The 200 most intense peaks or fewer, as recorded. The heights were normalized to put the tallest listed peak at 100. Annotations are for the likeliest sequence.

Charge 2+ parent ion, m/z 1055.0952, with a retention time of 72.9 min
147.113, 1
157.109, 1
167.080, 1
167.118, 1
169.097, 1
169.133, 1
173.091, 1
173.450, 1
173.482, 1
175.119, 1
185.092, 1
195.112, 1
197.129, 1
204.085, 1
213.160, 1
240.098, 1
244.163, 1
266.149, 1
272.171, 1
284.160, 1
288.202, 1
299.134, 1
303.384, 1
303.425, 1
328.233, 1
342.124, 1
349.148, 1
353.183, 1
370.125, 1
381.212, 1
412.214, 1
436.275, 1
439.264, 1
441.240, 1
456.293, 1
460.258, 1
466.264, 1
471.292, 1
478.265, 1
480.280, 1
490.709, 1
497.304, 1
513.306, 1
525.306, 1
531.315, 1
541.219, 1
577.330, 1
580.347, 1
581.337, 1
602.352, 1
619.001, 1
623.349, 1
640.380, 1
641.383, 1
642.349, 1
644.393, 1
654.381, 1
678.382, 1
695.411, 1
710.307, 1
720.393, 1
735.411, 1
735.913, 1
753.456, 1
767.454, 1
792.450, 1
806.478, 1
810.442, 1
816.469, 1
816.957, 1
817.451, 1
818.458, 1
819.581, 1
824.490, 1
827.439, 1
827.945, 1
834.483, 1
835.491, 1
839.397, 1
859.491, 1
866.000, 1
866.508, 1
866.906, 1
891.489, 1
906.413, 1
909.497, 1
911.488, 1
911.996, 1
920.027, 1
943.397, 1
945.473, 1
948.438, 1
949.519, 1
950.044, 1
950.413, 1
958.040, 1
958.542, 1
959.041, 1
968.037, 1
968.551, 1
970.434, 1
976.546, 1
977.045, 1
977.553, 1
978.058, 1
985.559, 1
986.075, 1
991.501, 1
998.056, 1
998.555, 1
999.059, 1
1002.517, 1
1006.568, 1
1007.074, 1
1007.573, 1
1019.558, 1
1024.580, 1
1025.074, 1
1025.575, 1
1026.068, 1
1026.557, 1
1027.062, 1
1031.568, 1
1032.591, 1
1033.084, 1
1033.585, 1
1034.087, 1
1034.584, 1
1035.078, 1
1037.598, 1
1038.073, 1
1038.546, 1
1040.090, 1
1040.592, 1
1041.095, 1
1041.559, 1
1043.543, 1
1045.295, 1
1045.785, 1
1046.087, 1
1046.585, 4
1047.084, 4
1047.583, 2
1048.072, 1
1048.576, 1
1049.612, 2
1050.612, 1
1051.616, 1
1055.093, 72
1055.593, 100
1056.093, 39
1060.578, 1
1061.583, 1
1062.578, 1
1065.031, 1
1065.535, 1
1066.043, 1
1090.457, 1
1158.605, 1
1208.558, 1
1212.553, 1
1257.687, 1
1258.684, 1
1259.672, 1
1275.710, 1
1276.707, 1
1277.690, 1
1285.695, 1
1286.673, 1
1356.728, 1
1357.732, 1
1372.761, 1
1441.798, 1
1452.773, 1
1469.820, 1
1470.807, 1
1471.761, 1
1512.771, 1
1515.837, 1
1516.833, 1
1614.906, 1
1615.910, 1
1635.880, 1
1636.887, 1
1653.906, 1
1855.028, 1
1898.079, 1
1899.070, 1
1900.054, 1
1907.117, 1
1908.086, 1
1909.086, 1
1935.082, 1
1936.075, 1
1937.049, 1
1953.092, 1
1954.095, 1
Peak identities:
175.119,y1
288.202,y2
456.293,y4
640.380,y6
753.456,y7
824.490,y8
1049.612,y10
525.306,y10 2+
1275.710,y12
816.469,y15 2+
866.000,y16 2+
958.040,y18 2+
1006.568,y19 2+
195.112,b2
478.265,b5
577.330,b6
678.382,b7
834.483,b8
1060.578,b10
1285.695,b12
1356.728,b13
1469.820,b14
735.411,b14 2+
1653.906,b16
827.439,b16 2+
911.488,b18 2+
1935.082,b19
968.037,b19 2+
157.109,y1-H2O
439.264,y4-NH3
623.349,y6-NH3
806.478,y8-H2O
1032.591,y10-NH3
1257.687,y12-H2O
1515.837,y14-NH3
1614.906,y15-NH3
1898.079,y18-NH3
949.519,y18-NH3 2+
998.056,y19-NH3 2+
460.258,b5-H2O
817.451,b8-NH3
1043.543,b10-NH3
1452.773,b14-NH3
1635.880,b16-H2O
167.118,a2
1046.087,parent-H2O 2+
1046.585,parent-NH3 2+
1055.093,parent 2+
167.080,int PS-H2O
169.097,int PA
185.092,int PS
266.149,int PSV-H2O
284.160,int PSV
353.183,int PSPA
381.212,int PPSV
466.264,int PSPAI
480.280,int PPSVV
641.383,y6 isotope
735.913,b14 2+ isotope
818.458,b8-NH3 isotope
827.945,b16 2+ isotope
835.491,b8 isotope
866.508,y16 2+ isotope
911.996,b18 2+ isotope
958.542,y18 2+ isotope
959.041,y18 2+ 2nd isotope
998.555,y19-NH3 2+ isotope
999.059,y19-NH3 2+ 2nd isotope
1007.074,y19 2+ isotope
1007.573,y19 2+ 2nd isotope
1047.084,parent-NH3 2+ isotope
1047.583,parent-NH3 2+ 2nd isotope
1050.612,y10 isotope
1051.616,y10 2nd isotope
1055.593,parent 2+ isotope
1056.093,parent 2+ 2nd isotope
1061.583,b10 isotope
1062.578,b10 2nd isotope
1258.684,y12-H2O isotope
1276.707,y12 isotope
1357.732,b13 isotope
1516.833,y14-NH3 isotope
1615.910,y15-NH3 isotope
1636.887,b16-H2O isotope
1899.070,y18-NH3 isotope
1936.075,b19 isotope
Candidates, best first:
* PPPSVVTRPEPQALPSPAIR (confidence 0.99)
Modifications: none
Formula: C95H157N27O27
Theoretical neutral mass: 2108.1742 Da
Error: +0.8 ppm
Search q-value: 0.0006
Protein match: Probable ATP-dependent RNA helicase DDX17 (DDX17, Q92841)
Species: Homo sapiens
Residues the ladder does not order: P3-S4, P9-E10, P11-Q12, P15-S16, P17-A18

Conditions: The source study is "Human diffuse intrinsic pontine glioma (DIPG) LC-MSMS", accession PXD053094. Sample source (organism): Homo sapiens. Experimental condition: material: anti-Flag immunoprecipitate from whole-cell lysate; extract: Flag affinity pull-down, SDS-PAGE gel bands. Proteolysis: trypsin. Spectra were recorded on Q Exactive HF using HCD fragmentation.